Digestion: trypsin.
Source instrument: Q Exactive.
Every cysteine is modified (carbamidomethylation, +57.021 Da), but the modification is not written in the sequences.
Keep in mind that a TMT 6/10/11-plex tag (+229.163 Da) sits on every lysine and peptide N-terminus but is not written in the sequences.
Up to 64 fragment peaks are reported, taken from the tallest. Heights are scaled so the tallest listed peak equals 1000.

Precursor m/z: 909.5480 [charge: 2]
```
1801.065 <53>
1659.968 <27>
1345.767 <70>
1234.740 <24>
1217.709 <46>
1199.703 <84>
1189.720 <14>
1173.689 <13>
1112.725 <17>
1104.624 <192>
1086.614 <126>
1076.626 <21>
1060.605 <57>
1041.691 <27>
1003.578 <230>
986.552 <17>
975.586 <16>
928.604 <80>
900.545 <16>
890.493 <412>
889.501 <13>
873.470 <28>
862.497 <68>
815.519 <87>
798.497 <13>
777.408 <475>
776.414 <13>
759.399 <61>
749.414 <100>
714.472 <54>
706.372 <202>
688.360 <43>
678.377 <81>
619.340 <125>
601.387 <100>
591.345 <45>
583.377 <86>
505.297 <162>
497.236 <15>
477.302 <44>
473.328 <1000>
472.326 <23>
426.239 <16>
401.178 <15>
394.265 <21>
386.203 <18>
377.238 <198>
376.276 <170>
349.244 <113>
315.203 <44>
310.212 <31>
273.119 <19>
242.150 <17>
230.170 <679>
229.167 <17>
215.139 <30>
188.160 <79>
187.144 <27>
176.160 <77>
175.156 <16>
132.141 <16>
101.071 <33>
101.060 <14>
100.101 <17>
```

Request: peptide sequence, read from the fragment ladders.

The precursor has m/z 909.5480 and charge 2+, which gives a neutral mass of 1817.081 Da.

The y ladder begins at 19.018 (water plus a proton) and is read from the C-terminus:
y1 376.276: +357.258 = K(+229.16)
y2 473.328: +97.052 = P
y3 601.387: +128.059 = Q
y4 714.472: +113.085 = L/I
y5 815.519: +101.047 = T
y6 928.604: +113.085 = L/I
y7 1041.691: +113.087 = L/I
y8 1112.725: +71.034 = A
Remainder from the last y ion to MH+: 705.36 = a gap, not read here

The b ladder begins at 1.007 (a proton) and is read from the N-terminus:
b1 377.238: +376.231 = F with the terminal +229.16
b2 505.297: +128.059 = Q
b3 619.340: +114.043 = N
b4 706.372: +87.032 = S
b5 777.408: +71.036 = A
b6 890.493: +113.085 = L/I
b7 1003.578: +113.085 = L/I
b8 1104.624: +101.046 = T
b9 1217.709: +113.085 = L/I
b10 1345.767: +128.058 = Q
MH+ less water exceeds the last b ion by 454.31, corresponding to maybe K(+229.16) + P; order not shown

The peptide assignment is FQNSAILTIQPK, for which the calculated mass is 1817.082 Da. Note that the steps do not separate L from I.

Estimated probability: 99%
Annotated peaks: y(1) at 376.276 | y(2) at 473.328 | y(3) at 601.387 | y(4) at 714.472 | y(5) at 815.519 | y(6) at 928.604 | y(7) at 1041.691 | y(8) at 1112.725 | b(1) at 377.238 | b(2) at 505.297 | b(3) at 619.340 | b(4) at 706.372 | b(5) at 777.408 | b(6) at 890.493 | b(7) at 1003.578 | b(8) at 1104.624 | b(9) at 1217.709 | b(10) at 1345.767 | y(3)-H2O at 583.377 | y(5)-NH3 at 798.497 | b(4)-H2O at 688.360 | b(5)-H2O at 759.399 | b(6)-NH3 at 873.470 | b(7)-NH3 at 986.552 | b(8)-H2O at 1086.614 | b(9)-H2O at 1199.703 | a(1) at 349.244 | a(2) at 477.302 | a(3) at 591.345 | a(4) at 678.377 | a(5) at 749.414 | a(6) at 862.497 | a(7) at 975.586 | a(8) at 1076.626 | a(9) at 1189.720 | prec-H2O²⁺ at 900.545 | internal-LT-CO at 187.144 | internal-LT at 215.139 | internal-IQ at 242.150 | internal-NSA at 273.119 | internal-NSAI at 386.203 | internal-QNSA at 401.178 | immonium Q at 101.071 | whole tag at 230.170